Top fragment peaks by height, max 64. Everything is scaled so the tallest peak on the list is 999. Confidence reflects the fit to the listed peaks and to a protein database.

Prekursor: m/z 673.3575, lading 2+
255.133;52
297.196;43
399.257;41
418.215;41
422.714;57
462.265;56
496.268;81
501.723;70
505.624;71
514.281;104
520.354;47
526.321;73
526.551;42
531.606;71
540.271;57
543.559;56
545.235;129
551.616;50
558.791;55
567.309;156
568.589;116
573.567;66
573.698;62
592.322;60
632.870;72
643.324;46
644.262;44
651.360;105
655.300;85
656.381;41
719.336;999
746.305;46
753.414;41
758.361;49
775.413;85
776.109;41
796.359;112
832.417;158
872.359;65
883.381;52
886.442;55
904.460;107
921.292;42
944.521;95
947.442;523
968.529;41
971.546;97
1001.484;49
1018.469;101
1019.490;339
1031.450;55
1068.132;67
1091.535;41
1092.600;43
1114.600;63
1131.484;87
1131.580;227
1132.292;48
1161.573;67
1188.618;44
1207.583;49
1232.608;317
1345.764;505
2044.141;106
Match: ITLADIPC(+57.02)SDLK
Conf.: 0.99
Mods: carbamidomethylation on C8
Elemental formula: C58H100N14O20S
Calculated monoisotopic mass: 1344.6959 Da
Explained intensity: 37%
Measured neutral mass: 1344.700 Da
Peak identities:
255.133;52 unknown
297.196;43 unknown
399.257;41 b4+
418.215;41 unknown
422.714;57 unknown
462.265;56 unknown
496.268;81 b5-H2O+
501.723;70 unknown
505.624;71 unknown
514.281;104 b5+
520.354;47 unknown
526.321;73 unknown
526.551;42 unknown
531.606;71 unknown
540.271;57 unknown
543.559;56 unknown
545.235;129 unknown
551.616;50 unknown
558.791;55 unknown
567.309;156 unknown
568.589;116 unknown
573.567;66 unknown
573.698;62 unknown
592.322;60 unknown
632.870;72 unknown
643.324;46 unknown
644.262;44 unknown
651.360;105 unknown
655.300;85 unknown
656.381;41 unknown
719.336;999 y6+
746.305;46 unknown
753.414;41 unknown
758.361;49 unknown
775.413;85 unknown
776.109;41 unknown
796.359;112 unknown
832.417;158 y7+
872.359;65 unknown
883.381;52 unknown
886.442;55 unknown
904.460;107 unknown
921.292;42 unknown
944.521;95 unknown
947.442;523 y8+
968.529;41 unknown
971.546;97 unknown
1001.484;49 unknown
1018.469;101 y9+
1019.490;339 unknown
1031.450;55 unknown
1068.132;67 unknown
1091.535;41 unknown
1092.600;43 unknown
1114.600;63 unknown
1131.484;87 unknown
1131.580;227 y10+
1132.292;48 unknown
1161.573;67 unknown
1188.618;44 unknown
1207.583;49 unknown
1232.608;317 y11+
1345.764;505 unknown
2044.141;106 unknown

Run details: For digestion, trypsin was used. Instrument | timsTOF Pro.